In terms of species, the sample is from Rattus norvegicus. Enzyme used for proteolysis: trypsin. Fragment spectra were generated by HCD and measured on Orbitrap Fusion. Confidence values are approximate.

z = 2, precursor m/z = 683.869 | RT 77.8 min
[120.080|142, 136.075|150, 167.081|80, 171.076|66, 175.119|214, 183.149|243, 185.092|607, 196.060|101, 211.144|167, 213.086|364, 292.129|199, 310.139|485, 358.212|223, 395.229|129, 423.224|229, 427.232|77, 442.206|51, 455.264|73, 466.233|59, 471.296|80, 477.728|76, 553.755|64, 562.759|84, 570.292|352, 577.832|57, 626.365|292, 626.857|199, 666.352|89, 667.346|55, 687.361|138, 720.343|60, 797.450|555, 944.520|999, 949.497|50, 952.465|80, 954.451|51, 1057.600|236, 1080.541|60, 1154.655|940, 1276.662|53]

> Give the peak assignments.
175.119 -> y1; 797.450 -> y7; 944.520 -> y8; 1057.600 -> y9; 1154.655 -> y10; 577.832 -> y10^2+; 213.086 -> b2; 310.139 -> b3; 423.224 -> b4; 570.292 -> b5; 666.352 -> y6-18; 667.346 -> y6-17; 292.129 -> b3-18; 185.092 -> a2; 395.229 -> a4; 183.149 -> int(PI-28); 211.144 -> int(PI); 358.212 -> int(PIF); 455.264 -> int(PPIF); 471.296 -> int(PIFI); 120.080 -> immonium F

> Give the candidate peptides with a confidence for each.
{"DPPIFIPTPVDR": 0.99}

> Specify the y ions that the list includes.
y1, y7, y8, y9 and y10.

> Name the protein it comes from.
Nucleoporin 205 (Nup205, A0A8I5ZJ67), residues 1645 to 1656.